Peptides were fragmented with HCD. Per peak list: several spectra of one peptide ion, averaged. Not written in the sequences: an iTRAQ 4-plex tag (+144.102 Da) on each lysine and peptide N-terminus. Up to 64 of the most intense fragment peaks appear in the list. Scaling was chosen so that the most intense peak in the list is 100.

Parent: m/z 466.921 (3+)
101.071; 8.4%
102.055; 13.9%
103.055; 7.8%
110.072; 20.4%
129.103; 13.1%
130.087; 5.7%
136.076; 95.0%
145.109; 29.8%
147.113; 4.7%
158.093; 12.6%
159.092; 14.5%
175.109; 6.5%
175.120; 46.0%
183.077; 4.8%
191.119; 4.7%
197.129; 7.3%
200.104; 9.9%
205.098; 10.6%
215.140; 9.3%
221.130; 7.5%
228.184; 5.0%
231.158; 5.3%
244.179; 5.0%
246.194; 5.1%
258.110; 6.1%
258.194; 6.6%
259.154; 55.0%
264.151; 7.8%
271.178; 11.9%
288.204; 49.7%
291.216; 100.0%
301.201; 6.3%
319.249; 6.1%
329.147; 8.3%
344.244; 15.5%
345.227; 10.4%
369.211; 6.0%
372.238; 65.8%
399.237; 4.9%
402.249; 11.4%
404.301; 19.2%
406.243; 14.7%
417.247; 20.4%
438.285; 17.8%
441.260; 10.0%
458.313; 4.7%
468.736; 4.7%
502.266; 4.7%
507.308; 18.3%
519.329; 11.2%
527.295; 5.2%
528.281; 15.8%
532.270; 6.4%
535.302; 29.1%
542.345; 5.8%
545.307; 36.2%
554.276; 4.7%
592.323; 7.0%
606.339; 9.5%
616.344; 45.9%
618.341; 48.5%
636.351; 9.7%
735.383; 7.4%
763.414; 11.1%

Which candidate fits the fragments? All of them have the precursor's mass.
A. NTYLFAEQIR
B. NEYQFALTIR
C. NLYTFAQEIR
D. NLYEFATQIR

Candidate C. The b and y ions that match come to 7 for A, 3 for B, 10 for C and 5 for D.

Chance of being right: 99%
Assignments:
101.071	imm(Q)
102.055	imm(E)
136.076	imm(Y)
145.109	cleaved tag
158.093	y1-NH3
175.120	y1
200.104	int AQ
231.158	a1
258.110	int QE
259.154	b1
264.151	y4-H2O²⁺
271.178	y2-NH3
288.204	y2
329.147	int AQE
344.244	a2
372.238	b2
399.237	y3-H2O
417.247	y3
507.308	a3
527.295	y4-H2O
528.281	y4-NH3
535.302	b3
545.307	y4
616.344	y5
618.341	b4-H2O
636.351	b4
763.414	y6